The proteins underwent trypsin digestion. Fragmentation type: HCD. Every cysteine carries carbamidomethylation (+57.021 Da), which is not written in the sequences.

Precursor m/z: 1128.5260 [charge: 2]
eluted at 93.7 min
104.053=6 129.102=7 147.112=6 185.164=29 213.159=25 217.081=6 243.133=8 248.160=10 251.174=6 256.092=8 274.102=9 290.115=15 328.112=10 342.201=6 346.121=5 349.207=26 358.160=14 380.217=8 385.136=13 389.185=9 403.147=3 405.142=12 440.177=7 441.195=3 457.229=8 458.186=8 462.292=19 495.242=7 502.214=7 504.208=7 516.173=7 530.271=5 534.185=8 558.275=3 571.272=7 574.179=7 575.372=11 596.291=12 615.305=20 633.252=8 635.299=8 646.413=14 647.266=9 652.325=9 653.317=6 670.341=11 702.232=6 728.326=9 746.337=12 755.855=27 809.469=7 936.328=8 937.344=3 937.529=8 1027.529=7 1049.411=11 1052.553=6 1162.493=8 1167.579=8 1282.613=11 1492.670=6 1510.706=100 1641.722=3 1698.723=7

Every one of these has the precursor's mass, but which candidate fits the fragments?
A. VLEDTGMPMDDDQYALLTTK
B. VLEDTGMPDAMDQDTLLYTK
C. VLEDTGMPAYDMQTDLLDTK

VLEDTGMPMDDDQYALLTTK, listed as A. In terms of matched b and y ions, the counts are 19 for A, 11 for B and 11 for C.

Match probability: 99%
Interpreted peaks:
147.112 → y1
248.160 → y2
349.207 → y3
462.292 → y4
575.372 → y5
646.413 → y6
809.469 → y7
937.529 → y8
1052.553 → y9
1167.579 → y10
1282.613 → y11
1510.706 → y13
755.855 → y13++
213.159 → b2
342.201 → b3
457.229 → b4
558.275 → b5
615.305 → b6
746.337 → b7
129.102 → y1-H2O
728.326 → b7-H2O
185.164 → a2
217.081 → internal DT
243.133 → internal LE
256.092 → internal DTG-H2O
274.102 → internal DTG
290.115 → internal TGM
328.112 → internal EDT-H2O
346.121 → internal EDT
358.160 → internal LED
403.147 → internal EDTG
405.142 → internal DTGM
574.179 → internal PMDDD
104.053 → immonium M